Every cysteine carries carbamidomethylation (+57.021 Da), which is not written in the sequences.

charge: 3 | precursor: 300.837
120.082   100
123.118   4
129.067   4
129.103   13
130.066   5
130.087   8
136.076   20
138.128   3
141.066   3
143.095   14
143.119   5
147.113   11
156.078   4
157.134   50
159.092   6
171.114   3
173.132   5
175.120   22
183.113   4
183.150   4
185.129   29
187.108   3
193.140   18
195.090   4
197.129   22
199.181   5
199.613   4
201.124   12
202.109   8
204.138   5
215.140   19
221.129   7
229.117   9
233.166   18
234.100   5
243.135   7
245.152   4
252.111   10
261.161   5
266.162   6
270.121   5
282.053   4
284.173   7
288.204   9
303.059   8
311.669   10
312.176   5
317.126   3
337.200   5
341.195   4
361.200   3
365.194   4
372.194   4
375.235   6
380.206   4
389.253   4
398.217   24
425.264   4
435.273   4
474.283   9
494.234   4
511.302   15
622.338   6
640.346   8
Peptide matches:
- FIELGGHK: almost certain, 99%
Calculated monoisotopic mass: 899.4865 Da
Cleavages seen: 6 of 7
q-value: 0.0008
Precursor neutral mass: 899.489 Da
Residues the ladder does not order: F1-I2
Peak annotations: 147.113 (y1); 284.173 (y2); 341.195 (y3); 398.217 (y4); 199.613 (y4^2+); 511.302 (y5); 640.346 (y6); 261.161 (b2); 129.103 (y1-H2O); 130.087 (y1-NH3); 266.162 (y2-H2O); 380.206 (y4-H2O); 622.338 (y6-H2O); 311.669 (y6-H2O^2+); 372.194 (b3-H2O); 233.166 (a2); 252.111 (int GGH); 365.194 (int LGGH); 120.082 (imm. F)

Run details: The specimen is from Arabidopsis thaliana. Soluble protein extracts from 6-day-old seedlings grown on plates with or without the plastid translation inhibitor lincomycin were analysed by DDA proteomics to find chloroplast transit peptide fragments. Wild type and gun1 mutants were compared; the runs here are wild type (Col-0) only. Conditions of this sample: strain: Col-0; genotype: wild type; material: seedlings (cotyledons); treatment: none (no lincomycin); time: 6 days after sowing; extract: soluble protein fraction. Digested with trypsin. The mass spectrometer used for acquisition was Q Exactive.